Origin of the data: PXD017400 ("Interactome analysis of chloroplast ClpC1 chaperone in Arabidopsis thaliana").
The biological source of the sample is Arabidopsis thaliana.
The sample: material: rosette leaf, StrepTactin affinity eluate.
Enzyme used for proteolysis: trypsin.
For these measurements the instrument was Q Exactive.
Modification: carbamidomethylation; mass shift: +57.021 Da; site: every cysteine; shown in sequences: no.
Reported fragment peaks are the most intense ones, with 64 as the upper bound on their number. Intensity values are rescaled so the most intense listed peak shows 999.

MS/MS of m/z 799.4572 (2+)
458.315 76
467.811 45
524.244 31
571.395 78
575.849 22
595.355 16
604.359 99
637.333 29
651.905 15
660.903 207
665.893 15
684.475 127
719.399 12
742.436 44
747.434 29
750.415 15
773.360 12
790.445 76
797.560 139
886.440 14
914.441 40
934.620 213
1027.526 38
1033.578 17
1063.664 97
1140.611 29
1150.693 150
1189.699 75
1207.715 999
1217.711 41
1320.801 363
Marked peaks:
  458.315 y4
  467.811 y8++
  571.395 y5
  575.849 y10++
  595.355 y11-H2O++
  604.359 y11++
  651.905 y12-H2O++
  660.903 y12++
  684.475 y6
  742.436 y13++
  790.445 parent-H2O++
  797.560 y7
  886.440 a8
  914.441 b8
  934.620 y8
  1027.526 b9
  1063.664 y9
  1140.611 b10
  1150.693 y10
  1189.699 y11-H2O
  1207.715 y11
  1320.801 y12
Best hit: NYIGSEHLLLGLLR (firm, 99%)
PTMs: none
Elemental formula: C73H120N20O20
Theoretical neutral mass: 1596.8988 Da
Error: +0.7 ppm
Intensity explained: 94%
Measured neutral mass: 1596.900 Da
Stretches of unproven order: G11-R14